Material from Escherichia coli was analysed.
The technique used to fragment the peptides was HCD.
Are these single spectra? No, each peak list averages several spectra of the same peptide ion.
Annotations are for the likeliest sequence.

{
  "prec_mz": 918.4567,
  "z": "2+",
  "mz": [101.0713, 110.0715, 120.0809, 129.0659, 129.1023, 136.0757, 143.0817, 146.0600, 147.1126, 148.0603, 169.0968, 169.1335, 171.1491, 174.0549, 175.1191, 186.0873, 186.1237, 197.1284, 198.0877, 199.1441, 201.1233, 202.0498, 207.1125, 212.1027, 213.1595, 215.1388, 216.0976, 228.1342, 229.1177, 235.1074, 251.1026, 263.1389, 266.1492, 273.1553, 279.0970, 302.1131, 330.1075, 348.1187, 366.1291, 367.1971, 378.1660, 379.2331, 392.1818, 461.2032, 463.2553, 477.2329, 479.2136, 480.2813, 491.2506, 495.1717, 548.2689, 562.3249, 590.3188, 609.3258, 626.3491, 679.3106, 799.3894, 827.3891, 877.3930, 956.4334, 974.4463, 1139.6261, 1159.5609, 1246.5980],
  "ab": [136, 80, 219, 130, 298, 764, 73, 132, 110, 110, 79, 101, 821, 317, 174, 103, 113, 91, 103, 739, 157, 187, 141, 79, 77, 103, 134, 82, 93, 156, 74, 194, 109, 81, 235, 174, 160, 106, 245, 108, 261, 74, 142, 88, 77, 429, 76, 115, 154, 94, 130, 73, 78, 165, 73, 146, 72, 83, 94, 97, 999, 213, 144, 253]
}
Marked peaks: y2 +WE(diox) 366.1291, y3 +E 495.1717, y7 877.3930, y8 +P 974.4463, y10 +GK 1159.5609, y11 +S 1246.5980, b2 +VV 199.1441, b4 +YD 477.2329, b5 +I 590.3188, y2-H2O 348.1187, y8-H2O 956.4334, a2 171.1491, a5 562.3249, internal PA 169.0968, internal GK 186.1237, internal TI-H2O 197.1284, internal IS 201.1233, internal TI 215.1388, internal DI 229.1177, internal YD-CO 251.1026, internal VY 263.1389, internal PPA 266.1492, internal SGK 273.1553, internal YD 279.0970, internal PPAT 367.1971, internal VYD 378.1660, internal YDI 392.1818, internal YDIS 479.2136, internal PPATI 480.2813, internal VYDI 491.2506, internal PPATIE 609.3258, imm. Y 136.0757
Proposed sequence: VVYDISGKPPATIEWE(diox) (99%)
Elemental formula: C84H126N18O28 | Matched intensity: 63% | Bonds covered: 8 of 15 | Protein: GMP synthase [glutamine-hydrolyzing] (guaA, P04079) | Residues: 510-525 | Protein's organism: Escherichia coli | Order taken from the database: Y3-D4, G7-K8, P10-I13, W15-E16